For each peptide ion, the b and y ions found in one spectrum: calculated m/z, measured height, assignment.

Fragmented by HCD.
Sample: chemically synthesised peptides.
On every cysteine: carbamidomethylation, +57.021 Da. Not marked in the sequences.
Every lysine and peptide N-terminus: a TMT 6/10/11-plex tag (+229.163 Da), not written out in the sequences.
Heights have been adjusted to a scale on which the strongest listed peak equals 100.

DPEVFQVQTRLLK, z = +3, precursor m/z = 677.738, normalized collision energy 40
345.197,91.3 "b1"
376.276,100.0 "y1"
379.776,1.2 "y4^2"
430.300,1.2 "y5^2"
442.250,2.5 "b2"
489.360,31.2 "y2"
494.329,2.5 "y6^2"
543.863,2.5 "y7^2"
571.292,32.5 "b3"
602.444,18.8 "y3"
607.893,3.8 "y8^2"
670.361,43.8 "b4"
681.427,8.8 "y9^2"
715.385,5.0 "b10^2"
730.961,16.2 "y10^2"
771.927,2.5 "b11^2"
795.482,3.8 "y11^2"
817.429,18.8 "b5"
828.470,3.8 "b12^2"
844.009,100.0 "y12^2"
945.488,22.5 "b6"
987.651,5.0 "y6"
1044.556,7.5 "b7"
1086.720,5.0 "y7"
1172.615,2.5 "b8"
1214.778,6.2 "y8"
1361.847,8.8 "y9"
1460.915,3.8 "y10"
1589.958,1.2 "y11"

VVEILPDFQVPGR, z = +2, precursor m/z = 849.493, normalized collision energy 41
175.119,27.0 "y1"
232.140,2.0 "y2"
329.193,52.0 "y3"
329.239,69.0 "b1"
428.262,6.0 "y4"
428.307,29.0 "b2"
557.350,100.0 "b3"
670.434,54.0 "b4"
703.389,88.0 "y6"
783.518,35.0 "b5"
818.416,3.0 "y7"
915.468,20.0 "y8"
995.597,11.0 "b7"
1028.552,8.0 "y9"
1141.636,9.0 "y10"
1142.666,5.0 "b8"
1270.679,7.0 "y11"
1369.747,11.0 "y12"

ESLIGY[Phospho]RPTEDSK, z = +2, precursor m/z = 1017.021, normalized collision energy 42
359.213,54.0 "b1"
376.276,33.0 "y1"
446.245,78.0 "b2"
463.308,100.0 "y2"
559.329,60.0 "b3"
578.335,14.0 "y3"
672.413,32.0 "b4"
707.377,6.0 "y4"
729.434,19.0 "b5"
905.478,27.0 "y6"
972.464,10.0 "b6"

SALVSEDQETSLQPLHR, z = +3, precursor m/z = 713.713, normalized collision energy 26
175.119,22.0 "y1"
261.661,4.0 "y4^2"
312.178,14.0 "y2"
388.239,13.0 "b2"
425.262,5.0 "y3"
425.748,3.0 "y7^2"
476.272,6.0 "y8^2"
501.323,55.0 "b3"
522.315,100.0 "y4"
540.793,2.0 "y9^2"
600.392,99.0 "b4"
604.823,1.0 "y10^2"
650.373,34.0 "y5"
662.336,2.0 "y11^2"
687.424,36.0 "b5"
763.457,24.0 "y6"
816.466,35.0 "b6"
850.489,43.0 "y7"
931.493,48.0 "b7"
951.537,56.0 "y8"
983.010,2.0 "b16^2"
1059.552,19.0 "b8"
1080.580,26.0 "y9"
1188.595,13.0 "b9"
1208.638,6.0 "y10"
1289.642,4.0 "b10"
1323.665,4.0 "y11"
1376.674,3.0 "b11"
1452.708,1.0 "y12"
1489.758,2.0 "b12"
1539.740,2.0 "y13"
1617.817,2.0 "b13"

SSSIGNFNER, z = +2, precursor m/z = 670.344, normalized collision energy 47
175.119,100.0 "y1"
304.162,13.0 "y2"
317.202,30.0 "b1"
340.162,2.0 "y5^2"
404.234,26.0 "b2"
418.204,7.0 "y3"
491.266,64.0 "b3"
565.273,5.0 "y4"
604.350,15.0 "b4"
661.372,28.0 "b5"
679.316,2.0 "y5"
736.337,6.0 "y6"
775.415,22.0 "b6"
849.421,2.0 "y7"
922.483,1.0 "b7"
936.453,2.0 "y8"
1023.485,2.0 "y9"

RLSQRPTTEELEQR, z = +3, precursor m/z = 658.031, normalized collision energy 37
175.119,82.0 "y1"
193.639,3.0 "b1^2"
293.697,6.0 "b3^2"
303.178,100.0 "y2"
386.271,10.0 "b1"
432.220,4.0 "y3"
435.777,32.0 "b5^2"
545.304,18.0 "y4"
551.772,4.0 "y9^2"
629.823,2.0 "y10^2"
649.873,13.0 "b9^2"
674.347,13.0 "y5"
714.394,55.0 "b10^2"
737.368,5.0 "y12^2"
770.936,21.0 "b11^2"
793.910,27.0 "y13^2"
803.389,10.0 "y6"
835.457,95.0 "b12^2"
899.486,40.0 "b13^2"
904.437,14.0 "y7"
1005.485,8.0 "y8"
1102.537,48.0 "y9"

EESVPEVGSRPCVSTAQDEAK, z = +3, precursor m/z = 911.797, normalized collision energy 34
359.213,36.0 "b1"
376.276,40.0 "y1"
447.313,46.0 "y2"
488.255,40.0 "b2"
575.287,62.0 "b3"
576.355,69.0 "y3"
650.341,41.0 "b10^2"
674.356,100.0 "b4"
691.382,14.0 "y4"
717.858,10.0 "y11^2"
771.409,3.0 "b5"
778.882,4.0 "b12^2"
795.909,2.0 "y12^2"
819.441,12.0 "y5"
828.417,4.0 "b13^2"
839.425,2.0 "y13^2"
867.936,11.0 "y14^2"
871.933,4.0 "b14^2"
890.478,12.0 "y6"
900.451,39.0 "b6"
917.470,53.0 "y15^2"
922.456,3.0 "b15^2"
957.975,3.0 "b16^2"
981.991,3.0 "y16^2"
991.526,8.0 "y7"
999.520,13.0 "b7"
1022.004,14.0 "b17^2"
1030.518,86.0 "y17^2"
1056.541,4.0 "b8"
1078.558,14.0 "y8"
1079.518,55.0 "b18^2"
1123.568,23.0 "y19^2"
1143.573,4.0 "b9"
1144.039,18.0 "b19^2"
1177.626,4.0 "y9"
1179.558,12.0 "b20^2"
1188.089,21.0 "y20^2"
1299.674,2.0 "b10"
1337.657,2.0 "y10"
1434.710,20.0 "y11"

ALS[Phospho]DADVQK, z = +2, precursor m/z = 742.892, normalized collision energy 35
301.207,66.0 "b1"
376.276,100.0 "y1"
414.291,31.0 "b2"
504.334,33.0 "y2"
603.403,82.0 "y3"
696.317,7.0 "b4"
718.430,16.0 "y4"
789.467,53.0 "y5"
882.381,7.0 "b6"
904.494,14.0 "y6"

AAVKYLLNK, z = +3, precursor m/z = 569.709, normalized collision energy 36
301.207,37.0 "b1"
302.205,5.0 "y3^2"
372.244,36.0 "b2"
376.276,43.0 "y1"
414.789,48.0 "b4^2"
471.313,31.0 "b3"
490.319,70.0 "y2"
496.321,72.0 "b5^2"
552.863,100.0 "b6^2"
603.403,82.0 "y3"
609.405,57.0 "b7^2"
618.908,33.0 "y6^2"
666.426,36.0 "b8^2"
668.442,27.0 "y7^2"
703.960,58.0 "y8^2"
716.487,44.0 "y4"
828.571,8.0 "b4"
879.550,47.0 "y5"
991.634,9.0 "b5"
1104.718,9.0 "b6"
1217.802,8.0 "b7"
1236.808,5.0 "y6"
1331.845,3.0 "b8"

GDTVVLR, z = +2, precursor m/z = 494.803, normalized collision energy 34
175.119,100.0 "y1"
287.192,5.0 "b1"
288.203,6.0 "y2"
351.711,1.0 "y6^2"
387.271,4.0 "y3"
402.219,40.0 "b2"
503.266,26.0 "b3"
587.388,38.0 "y5"
602.335,72.0 "b4"
701.403,71.0 "b5"
702.414,31.0 "y6"
814.487,26.0 "b6"

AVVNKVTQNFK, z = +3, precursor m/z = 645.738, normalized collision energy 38
301.207,100.0 "b1"
376.276,73.0 "y1"
400.276,92.0 "b2"
485.826,80.0 "b5^2"
499.344,45.0 "b3"
523.344,44.0 "y2"
535.360,63.0 "b6^2"
585.884,31.0 "b7^2"
613.387,26.0 "b4"
637.387,63.0 "y3"
649.913,31.0 "b8^2"
661.913,17.0 "y7^2"
706.935,37.0 "b9^2"
718.935,31.0 "y8^2"
765.446,43.0 "y4"
768.469,31.0 "y9^2"
780.469,16.0 "b10^2"
818.003,27.0 "y10^2"
866.493,71.0 "y5"
965.562,24.0 "y6"
970.645,7.0 "b5"
1069.713,7.0 "b6"

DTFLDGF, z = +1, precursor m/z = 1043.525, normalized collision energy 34
345.197,28.0 "b1"
446.245,23.0 "b2"
593.313,42.0 "b3"
706.397,34.0 "b4"
821.424,100.0 "b5"
878.446,13.0 "b6"